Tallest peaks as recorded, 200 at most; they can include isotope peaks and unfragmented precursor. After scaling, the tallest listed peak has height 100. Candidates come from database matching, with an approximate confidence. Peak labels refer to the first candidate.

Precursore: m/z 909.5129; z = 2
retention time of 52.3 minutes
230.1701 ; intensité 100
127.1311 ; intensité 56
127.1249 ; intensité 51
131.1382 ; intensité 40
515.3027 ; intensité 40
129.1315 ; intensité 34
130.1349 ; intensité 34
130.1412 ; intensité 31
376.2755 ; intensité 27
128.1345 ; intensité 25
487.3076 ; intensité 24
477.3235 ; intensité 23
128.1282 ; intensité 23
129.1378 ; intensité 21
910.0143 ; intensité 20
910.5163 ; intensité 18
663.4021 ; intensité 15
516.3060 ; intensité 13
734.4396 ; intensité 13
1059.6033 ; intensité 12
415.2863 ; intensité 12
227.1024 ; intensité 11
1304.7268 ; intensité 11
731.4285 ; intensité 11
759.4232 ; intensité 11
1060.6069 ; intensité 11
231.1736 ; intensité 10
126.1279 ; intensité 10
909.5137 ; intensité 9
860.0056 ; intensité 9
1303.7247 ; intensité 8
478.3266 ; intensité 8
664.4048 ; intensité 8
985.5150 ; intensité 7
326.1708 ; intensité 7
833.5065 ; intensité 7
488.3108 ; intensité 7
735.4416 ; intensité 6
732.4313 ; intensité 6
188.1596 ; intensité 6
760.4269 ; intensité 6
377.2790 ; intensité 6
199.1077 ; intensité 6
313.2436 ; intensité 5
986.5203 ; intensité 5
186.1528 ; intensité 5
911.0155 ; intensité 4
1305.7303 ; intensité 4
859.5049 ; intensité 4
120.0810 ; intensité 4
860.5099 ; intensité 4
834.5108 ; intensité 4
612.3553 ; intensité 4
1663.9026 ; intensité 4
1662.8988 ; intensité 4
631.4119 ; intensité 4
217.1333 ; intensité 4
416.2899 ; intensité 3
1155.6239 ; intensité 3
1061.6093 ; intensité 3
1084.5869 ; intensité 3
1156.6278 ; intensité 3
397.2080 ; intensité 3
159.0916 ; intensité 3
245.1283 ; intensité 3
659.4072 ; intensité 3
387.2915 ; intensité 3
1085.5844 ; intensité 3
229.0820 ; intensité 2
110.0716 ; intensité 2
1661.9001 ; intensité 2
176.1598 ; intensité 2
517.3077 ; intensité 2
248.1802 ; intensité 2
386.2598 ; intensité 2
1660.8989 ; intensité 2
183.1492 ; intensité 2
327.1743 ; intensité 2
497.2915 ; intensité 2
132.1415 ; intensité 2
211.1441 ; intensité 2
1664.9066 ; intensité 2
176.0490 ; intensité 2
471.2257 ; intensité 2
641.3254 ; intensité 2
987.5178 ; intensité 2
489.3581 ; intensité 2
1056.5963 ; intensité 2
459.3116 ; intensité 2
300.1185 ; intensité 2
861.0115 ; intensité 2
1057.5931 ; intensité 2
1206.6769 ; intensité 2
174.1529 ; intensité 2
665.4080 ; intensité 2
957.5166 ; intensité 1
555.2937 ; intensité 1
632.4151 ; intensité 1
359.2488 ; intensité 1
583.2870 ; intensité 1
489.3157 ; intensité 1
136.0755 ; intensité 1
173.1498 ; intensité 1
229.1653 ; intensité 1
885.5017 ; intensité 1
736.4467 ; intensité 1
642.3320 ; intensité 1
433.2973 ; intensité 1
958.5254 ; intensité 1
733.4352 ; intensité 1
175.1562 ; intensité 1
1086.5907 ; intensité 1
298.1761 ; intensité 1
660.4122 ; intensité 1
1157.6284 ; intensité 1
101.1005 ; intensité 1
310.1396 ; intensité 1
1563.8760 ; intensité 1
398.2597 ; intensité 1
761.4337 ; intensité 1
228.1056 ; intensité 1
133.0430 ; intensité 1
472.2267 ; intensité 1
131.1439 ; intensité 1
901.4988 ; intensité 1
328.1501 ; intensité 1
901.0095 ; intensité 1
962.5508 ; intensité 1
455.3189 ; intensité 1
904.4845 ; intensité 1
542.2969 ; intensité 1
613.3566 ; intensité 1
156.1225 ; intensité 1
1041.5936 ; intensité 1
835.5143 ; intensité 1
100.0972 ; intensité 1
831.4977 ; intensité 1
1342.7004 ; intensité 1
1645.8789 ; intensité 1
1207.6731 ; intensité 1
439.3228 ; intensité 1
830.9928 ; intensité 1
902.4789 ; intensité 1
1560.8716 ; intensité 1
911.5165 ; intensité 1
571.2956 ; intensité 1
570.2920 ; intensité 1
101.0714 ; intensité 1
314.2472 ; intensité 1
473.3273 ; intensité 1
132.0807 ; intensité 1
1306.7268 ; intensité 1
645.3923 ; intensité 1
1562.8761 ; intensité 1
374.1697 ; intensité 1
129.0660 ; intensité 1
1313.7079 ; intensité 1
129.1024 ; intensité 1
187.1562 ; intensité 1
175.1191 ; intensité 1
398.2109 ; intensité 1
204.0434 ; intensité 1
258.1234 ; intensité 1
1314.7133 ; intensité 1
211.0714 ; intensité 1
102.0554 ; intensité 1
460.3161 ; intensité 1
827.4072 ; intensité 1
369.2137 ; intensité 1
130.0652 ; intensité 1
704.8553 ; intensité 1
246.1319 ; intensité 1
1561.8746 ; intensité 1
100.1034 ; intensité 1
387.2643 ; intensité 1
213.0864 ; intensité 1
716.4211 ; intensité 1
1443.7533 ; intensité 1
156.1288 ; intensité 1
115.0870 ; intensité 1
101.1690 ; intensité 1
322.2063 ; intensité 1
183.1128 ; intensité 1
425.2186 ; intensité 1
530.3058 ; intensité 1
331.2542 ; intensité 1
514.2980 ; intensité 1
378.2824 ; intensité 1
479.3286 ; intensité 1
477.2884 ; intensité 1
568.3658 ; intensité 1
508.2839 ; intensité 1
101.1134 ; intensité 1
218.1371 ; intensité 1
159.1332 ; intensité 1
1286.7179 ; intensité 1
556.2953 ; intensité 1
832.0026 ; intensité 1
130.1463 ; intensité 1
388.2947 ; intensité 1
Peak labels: 230.17 cleaved tag | 127.13 tag reporter | 127.12 tag reporter | 131.14 tag reporter | 515.30 b2 | 129.13 tag reporter | 130.13 tag reporter | 130.14 tag reporter | 376.28 y1 | 128.13 tag reporter | 487.31 a2 | 477.32 y2 | 128.13 tag reporter | 129.14 tag reporter | 910.01 prec(2+) M+1 | 910.52 prec(2+) M+2 | 663.40 y3 | 516.31 b2 M+1 | 734.44 y4 | 1059.60 y7 | 227.10 internal-PE | 1304.73 y9 M+1 | 731.43 a4 | 759.42 b4 | 1060.61 y7 M+1 | 231.17 cleaved tag M+1 | 126.13 tag reporter | 909.51 prec(2+) | 1303.72 y9 | 478.33 y2 M+1 | 664.40 y3 M+1 | 985.52 b6 | 326.17 internal-K[Succinyl]P | 833.51 y5 | 488.31 a2 M+1 | 735.44 y4 M+1 | 732.43 a4 M+1 | 760.43 b4 M+1 | 377.28 y1 M+1 | 199.11 internal-PE-CO | 986.52 b6 M+1 | 911.02 prec(2+) M+3 | 1305.73 y9 M+2 | 120.08 Imm-F | 834.51 y5 M+1 | 612.36 b3 | 217.13 internal-PF-CO | 1155.62 b8 | 1061.61 y7 M+2 | 1084.59 b7 | 1156.63 b8 M+1 | 397.21 internal-PEVA | 159.09 Imm-W | 245.13 internal-PF | 1085.58 b7 M+1 | 517.31 b2 M+2 | 327.17 internal-K[Succinyl]P M+1 | 497.29 b2-H2O | 132.14 tag reporter M+1 | 471.23 internal-PFPE | 641.33 internal-PFPEVA | 987.52 b6 M+2 | 1056.60 a7 | 459.31 y2-H2O | 1057.59 a7 M+1 | 1206.68 y8 | 665.41 y3 M+2 | 359.25 y1-NH3 | 583.29 internal-PEVAW | 489.32 a2 M+2 | 736.45 y4 M+2 | 642.33 internal-PFPEVA M+1 | 733.44 a4 M+2 | 1086.59 b7 M+2 | 298.18 internal-K[Succinyl]P-CO | 1157.63 b8 M+2 | 761.43 b4 M+2 | 228.11 internal-PE M+1 | 131.14 tag reporter | 962.55 y6 | 613.36 b3 M+1 | 1041.59 y7-H2O | 835.51 y5 M+2 | 1207.67 y8 M+1 | 570.29 internal-K[Succinyl]PFP | 1306.73 y9 M+3 | 645.39 y3-H2O | 374.17 internal-FPE | 398.21 internal-PEVA M+1 | 258.12 internal-AW | 102.06 Imm-E | 460.32 y2-H2O M+1 | 246.13 internal-PF M+1 | 530.31 y7(2+) | 378.28 y1 M+2 | 479.33 y2 M+2 | 218.14 internal-PF-CO M+1 | 130.15 tag reporter
Top hit: [TMT6plex]-GK[Succinyl]PFPEVAWTK[TMT6plex] (prob. 90%)
Mods: a TMT 6/10/11-plex tag on the N-terminus, succinylation on K2 and a TMT 6/10/11-plex tag on K11
Elemental formula: C81[13C]8H134N16[15N]2O22
Error: -0.9 ppm
Backbone bonds with an ion: 9 of 10
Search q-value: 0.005
Protein match: Titin (Ttn, A2ASS6)
Location: 20016-20026
Observed mass: 1817.011 Da

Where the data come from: Sample: Mus musculus. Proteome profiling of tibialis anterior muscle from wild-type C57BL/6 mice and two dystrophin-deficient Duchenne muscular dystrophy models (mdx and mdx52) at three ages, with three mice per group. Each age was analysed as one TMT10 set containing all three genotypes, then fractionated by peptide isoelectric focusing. Sample details: strain: C57BL/6 background; material: tibialis anterior muscle; health: mixed: healthy and Duchenne muscular dystrophy models; multiplexed genotypes: wild type, mdx, mdx52 (3 mice each); fraction: IEF fraction 50. The peptides come from proteins digested with trypsin. Instrument = Q Exactive; fragmentation = HCD.